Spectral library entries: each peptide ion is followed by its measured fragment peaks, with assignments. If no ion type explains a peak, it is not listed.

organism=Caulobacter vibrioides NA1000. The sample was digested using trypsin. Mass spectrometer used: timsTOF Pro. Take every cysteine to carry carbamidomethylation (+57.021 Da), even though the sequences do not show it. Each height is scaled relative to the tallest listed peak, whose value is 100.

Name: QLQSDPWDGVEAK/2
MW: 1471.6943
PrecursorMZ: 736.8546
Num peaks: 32
214.154 5 a2
225.123 3 b2-NH3
242.149 6 b2
313.114 4 internal QSD-H2O
329.182 6 y3-H2O
331.124 5 internal QSD
347.191 10 y3
352.197 5 b3-H2O
353.181 33 b3-NH3
370.209 10 b3
399.166 8 internal DPW
440.214 5 b4-NH3
503.281 23 y5
554.257 15 b5-H2O
555.246 7 b5-NH3
572.268 10 b5
607.280 5 y11-H2O^2
616.284 3 y11^2
616.784 3 y11^2 isotope
618.309 17 y6
652.294 3 b6-NH3
684.299 6 internal PWDGVE
804.388 8 y7
837.381 3 b7-H2O
901.441 100 y8
952.413 4 b8-H2O
1009.427 3 b9-H2O
1016.467 17 y9
1103.499 31 y10
1213.538 7 y11-H2O
1231.560 16 y11
1472.703 21 precursor
Confidence in the match: 0.99

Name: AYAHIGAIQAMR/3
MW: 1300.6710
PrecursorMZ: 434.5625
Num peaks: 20
242.148 22 internal IQ
289.134 13 y2-NH3
306.162 20 y2
331.142 20 internal QAM
372.165 23 internal YAH
377.197 64 y3
415.206 32 a4
443.204 37 b4
488.230 94 y4-NH3
505.251 86 y4
556.289 20 b5
585.314 33 a6
613.309 75 b6
656.348 71 a7
684.347 77 b7
689.377 13 y6
729.370 22 y7-NH3
746.399 100 y7
797.430 19 b8
859.484 50 y8
Confidence in the match: 0.99